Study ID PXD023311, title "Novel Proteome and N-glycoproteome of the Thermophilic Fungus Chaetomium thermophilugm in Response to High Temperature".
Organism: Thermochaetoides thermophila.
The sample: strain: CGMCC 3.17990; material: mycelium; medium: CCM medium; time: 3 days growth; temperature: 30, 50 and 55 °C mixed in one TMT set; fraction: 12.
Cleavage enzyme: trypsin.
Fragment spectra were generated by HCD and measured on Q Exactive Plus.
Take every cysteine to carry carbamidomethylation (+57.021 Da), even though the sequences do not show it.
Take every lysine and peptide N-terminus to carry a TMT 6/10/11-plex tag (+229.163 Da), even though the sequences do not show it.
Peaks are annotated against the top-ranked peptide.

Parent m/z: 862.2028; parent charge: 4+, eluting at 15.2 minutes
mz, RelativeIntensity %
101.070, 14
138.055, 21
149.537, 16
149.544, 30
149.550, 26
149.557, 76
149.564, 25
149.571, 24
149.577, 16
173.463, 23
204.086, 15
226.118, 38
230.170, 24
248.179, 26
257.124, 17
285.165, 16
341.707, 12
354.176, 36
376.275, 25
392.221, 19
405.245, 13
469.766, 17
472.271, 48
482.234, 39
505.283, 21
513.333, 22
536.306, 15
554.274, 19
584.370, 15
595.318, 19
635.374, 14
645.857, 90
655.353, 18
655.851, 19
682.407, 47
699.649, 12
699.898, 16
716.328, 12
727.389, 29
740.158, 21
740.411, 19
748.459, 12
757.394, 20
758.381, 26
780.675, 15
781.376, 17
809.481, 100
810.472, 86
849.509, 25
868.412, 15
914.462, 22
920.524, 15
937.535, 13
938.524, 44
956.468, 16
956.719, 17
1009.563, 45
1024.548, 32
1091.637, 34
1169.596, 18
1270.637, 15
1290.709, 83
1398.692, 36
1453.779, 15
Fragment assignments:
- 376.275: y1 +K
- 513.333: y2 +H
- 584.370: y3 +A
- 809.481: y5 +PQ
- 405.245: y5^2
- 937.535: y6 +Q
- 1290.709: y9 +PQQ
- 645.857: y9^2
- 1453.779: y10 +Y
- 727.389: y10^2
- 1024.548: y15^2
- 472.271: b2 +NQ
- 682.407: b4 +PL
- 810.472: b5 +Q
- 938.524: b6 +Q
- 1009.563: b7 +A
- 1169.596: b8 +C
- 1270.637: b9 +T
- 1398.692: b10 +Q
- 226.118: internal QP
- 257.124: internal QQ
- 354.176: internal QPQ
- 482.234: internal QPQQ
- 595.318: internal PQQQL
- 758.381: internal PQQQLY
- 101.070: imm Q
- 230.170: tag ion
Suggested sequence: NQPLQQACTQPQQQLYPQQQPQAHK - 0.99
PTMs: only the fixed ones | Calculated monoisotopic mass: 3444.7727 Da | Mass error: +2.7 ppm | Matched intensity: 57% | Observed mass: 3444.782 Da | Order taken from the database: N1-Q2, P3-L4, P11-L15, P17-Q19, P21-Q22